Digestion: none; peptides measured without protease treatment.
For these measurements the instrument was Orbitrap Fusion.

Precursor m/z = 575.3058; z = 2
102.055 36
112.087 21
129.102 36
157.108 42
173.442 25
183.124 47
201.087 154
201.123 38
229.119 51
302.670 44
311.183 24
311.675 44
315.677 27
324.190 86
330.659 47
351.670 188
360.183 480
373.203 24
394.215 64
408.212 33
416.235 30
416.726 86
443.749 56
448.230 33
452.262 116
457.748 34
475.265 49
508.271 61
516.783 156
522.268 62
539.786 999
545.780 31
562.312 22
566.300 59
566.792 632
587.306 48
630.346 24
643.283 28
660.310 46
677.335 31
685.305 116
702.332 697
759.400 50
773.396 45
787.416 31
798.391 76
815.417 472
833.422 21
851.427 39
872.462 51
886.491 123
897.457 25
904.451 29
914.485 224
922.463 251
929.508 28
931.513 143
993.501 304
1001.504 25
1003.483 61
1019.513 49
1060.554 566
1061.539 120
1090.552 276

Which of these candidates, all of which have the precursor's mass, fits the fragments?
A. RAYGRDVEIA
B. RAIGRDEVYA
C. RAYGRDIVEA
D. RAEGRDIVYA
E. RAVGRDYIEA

Candidate C. Matched b and y ions per candidate: 7 for A, 3 for B, 9 for C, 3 for D and 4 for E.

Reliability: 99%
Explained peaks:
ion	m/z
y7	759.400
y8	922.463
y9	993.501
b4	448.230
b5^2	302.670
b6^2	360.183
b7^2	416.726
b8	931.513
b9	1060.554
y2-H2O	201.087
y8-H2O	904.451
b5-NH3	587.306
b6-NH3	702.332
b6-NH3^2	351.670
b7-NH3	815.417
b7-NH3^2	408.212
b8-NH3	914.485
b8-NH3^2	457.748
b9-NH3^2	522.268
precursor-H2O^2	566.300
precursor-NH3^2	566.792
DI-CO internal	201.123
DI internal	229.119
imm(E)	102.055
imm(R-NH3)	112.087